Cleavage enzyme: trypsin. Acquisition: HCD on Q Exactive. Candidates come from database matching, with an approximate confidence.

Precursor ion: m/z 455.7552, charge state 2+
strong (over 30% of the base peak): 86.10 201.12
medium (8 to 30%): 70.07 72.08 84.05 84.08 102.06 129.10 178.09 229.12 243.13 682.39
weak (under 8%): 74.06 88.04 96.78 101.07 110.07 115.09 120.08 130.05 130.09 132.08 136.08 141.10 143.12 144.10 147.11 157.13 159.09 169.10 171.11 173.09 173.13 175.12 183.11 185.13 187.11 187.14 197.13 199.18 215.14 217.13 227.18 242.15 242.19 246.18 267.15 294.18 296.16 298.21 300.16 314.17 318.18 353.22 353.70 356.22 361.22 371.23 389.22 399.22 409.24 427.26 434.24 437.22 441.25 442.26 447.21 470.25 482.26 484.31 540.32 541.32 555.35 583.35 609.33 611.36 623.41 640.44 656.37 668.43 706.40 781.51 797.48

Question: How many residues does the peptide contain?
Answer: Residue count: 8.

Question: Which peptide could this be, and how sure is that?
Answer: {"DLAAVFFK": 0.99}

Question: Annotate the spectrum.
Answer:
72.08 → immonium V
84.08 → immonium K-NH3
86.10 → immonium L/I
88.04 → a1
120.08 → immonium F
129.10 → y1-H2O
130.09 → y1-NH3
143.12 → int. AV-CO
147.11 → y1
157.13 → int. LA-CO
171.11 → int. AV
185.13 → int. LA
201.12 → a2
229.12 → b2
242.15 → int. AAV
294.18 → y2
300.16 → b3
318.18 → int. AVF
389.22 → int. AAVF
441.25 → y3
442.26 → y3 isotope
611.36 → y5
682.39 → y6

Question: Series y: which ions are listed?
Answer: y1, y2, y3, y5 and y6.

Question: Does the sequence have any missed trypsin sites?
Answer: There are none.